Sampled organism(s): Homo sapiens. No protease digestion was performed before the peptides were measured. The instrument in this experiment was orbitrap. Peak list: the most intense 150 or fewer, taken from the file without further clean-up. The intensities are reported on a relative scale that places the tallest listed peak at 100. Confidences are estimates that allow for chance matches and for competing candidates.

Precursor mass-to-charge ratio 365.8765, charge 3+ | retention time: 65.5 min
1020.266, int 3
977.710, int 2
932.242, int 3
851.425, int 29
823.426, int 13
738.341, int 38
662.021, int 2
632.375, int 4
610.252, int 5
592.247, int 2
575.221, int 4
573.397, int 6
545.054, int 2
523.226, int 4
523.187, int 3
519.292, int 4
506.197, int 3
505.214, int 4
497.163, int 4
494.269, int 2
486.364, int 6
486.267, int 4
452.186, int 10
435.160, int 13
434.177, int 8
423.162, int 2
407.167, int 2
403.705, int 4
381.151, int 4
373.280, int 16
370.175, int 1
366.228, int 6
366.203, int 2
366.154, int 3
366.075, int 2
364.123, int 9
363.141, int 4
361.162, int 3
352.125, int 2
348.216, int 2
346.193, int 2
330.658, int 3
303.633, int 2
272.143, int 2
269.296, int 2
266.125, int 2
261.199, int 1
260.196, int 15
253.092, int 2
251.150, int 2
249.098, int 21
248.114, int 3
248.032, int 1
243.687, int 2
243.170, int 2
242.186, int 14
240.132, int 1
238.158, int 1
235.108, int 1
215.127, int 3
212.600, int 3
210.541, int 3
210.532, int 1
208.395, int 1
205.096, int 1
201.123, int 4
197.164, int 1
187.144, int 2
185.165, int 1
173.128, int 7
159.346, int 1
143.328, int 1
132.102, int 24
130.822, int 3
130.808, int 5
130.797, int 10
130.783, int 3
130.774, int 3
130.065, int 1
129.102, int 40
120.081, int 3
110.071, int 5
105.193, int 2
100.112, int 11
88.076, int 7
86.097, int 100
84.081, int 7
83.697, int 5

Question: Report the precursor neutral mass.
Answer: 1094.608 Da, obtained as 3 × (m/z − 1.00728).

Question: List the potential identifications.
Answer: QHDAASLLKL (0.99)

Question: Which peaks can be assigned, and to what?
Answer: 84.08 K-17 immonium, 86.10 L/I immonium, 110.07 H immonium, 132.10 y1, 173.13 internal-SL-28, 187.14 y3^2, 201.12 internal-SL, 242.19 y2-18, 243.17 y2-17, 243.69 y4^2, 248.11 b2-18, 249.10 b2-17, 253.09 internal-HD, 260.20 y2, 261.20 y2 13C, 266.13 b2, 363.14 b3-18, 364.12 b3-17, 373.28 y3, 381.15 b3, 434.18 b4-18, 435.16 b4-17, 452.19 b4, 486.36 y4, 505.21 b5-18, 506.20 b5-17, 523.23 b5, 573.40 y5, 592.25 b6-18, 610.25 b6